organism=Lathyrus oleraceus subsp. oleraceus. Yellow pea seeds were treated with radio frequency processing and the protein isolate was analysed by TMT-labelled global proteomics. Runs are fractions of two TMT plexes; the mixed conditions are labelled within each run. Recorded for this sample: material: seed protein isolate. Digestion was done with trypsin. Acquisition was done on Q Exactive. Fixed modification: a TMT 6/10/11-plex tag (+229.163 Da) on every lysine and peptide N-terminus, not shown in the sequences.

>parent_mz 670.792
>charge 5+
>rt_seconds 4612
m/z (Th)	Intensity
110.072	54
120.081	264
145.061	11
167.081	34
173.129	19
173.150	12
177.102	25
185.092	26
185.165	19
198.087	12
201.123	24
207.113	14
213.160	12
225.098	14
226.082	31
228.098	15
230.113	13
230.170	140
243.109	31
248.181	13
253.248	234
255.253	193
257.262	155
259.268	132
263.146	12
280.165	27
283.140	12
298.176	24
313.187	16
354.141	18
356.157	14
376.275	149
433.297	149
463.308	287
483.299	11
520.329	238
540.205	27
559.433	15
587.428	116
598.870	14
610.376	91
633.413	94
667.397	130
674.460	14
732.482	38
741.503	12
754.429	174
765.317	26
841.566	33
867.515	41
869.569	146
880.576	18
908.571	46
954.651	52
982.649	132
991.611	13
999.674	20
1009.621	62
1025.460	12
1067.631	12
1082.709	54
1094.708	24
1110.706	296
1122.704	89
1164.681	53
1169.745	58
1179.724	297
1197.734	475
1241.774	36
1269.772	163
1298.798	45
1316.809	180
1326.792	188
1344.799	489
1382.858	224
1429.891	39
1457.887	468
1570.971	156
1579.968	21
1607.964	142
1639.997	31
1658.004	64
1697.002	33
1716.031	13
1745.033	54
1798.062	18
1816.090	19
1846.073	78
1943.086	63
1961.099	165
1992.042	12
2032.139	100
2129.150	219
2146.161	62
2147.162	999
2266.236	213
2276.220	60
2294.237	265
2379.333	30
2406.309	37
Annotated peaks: 376.275 y1 +K | 463.308 y2 +S | 610.376 y3 +F | 667.397 y4 +G | 754.429 y5 +S | 867.515 y6 +L | 1067.631 y8 +SL | 1164.681 y9 +P | 587.428 b1 +K | 741.503 b3 +PG | 869.569 b4 +Q | 982.649 b5 +L | 1110.706 b6 +Q | 1197.734 b7 +S | 1344.799 b8 +F | 1457.887 b9 +L | 1570.971 b10 +L | 1658.004 b11 +S | 1179.724 b7-H2O | 1326.792 b8-H2O | 1639.997 b11-H2O | 1697.002 b12-H2O | 1798.062 b13-H2O | 559.433 a1 | 841.566 a4 | 954.651 a5 | 1082.709 a6 | 1169.745 a7 | 1316.809 a8 | 1429.891 a9 | 145.061 internal-SG | 167.081 internal-PS-H2O | 173.129 internal-LS-CO | 185.092 internal-PS | 201.123 internal-LS | 230.113 internal-TQ | 243.109 internal-QN | 280.165 internal-PSL-H2O | 283.140 internal-PGQ | 298.176 internal-PSL | 120.081 immonium F | 230.170 whole tag
Match: KPGQLQSFLLSGTQNQPSLLSGFSK
Confidence: 99%
Mods: only the fixed ones | Formula: C143[13C]12H252N35[15N]3O43 | Calculated mass: 3348.9014 Da | Explained intensity: 50% | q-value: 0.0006 | Neutral mass: 3348.924 Da | Cleavage: one end was not made by the enzyme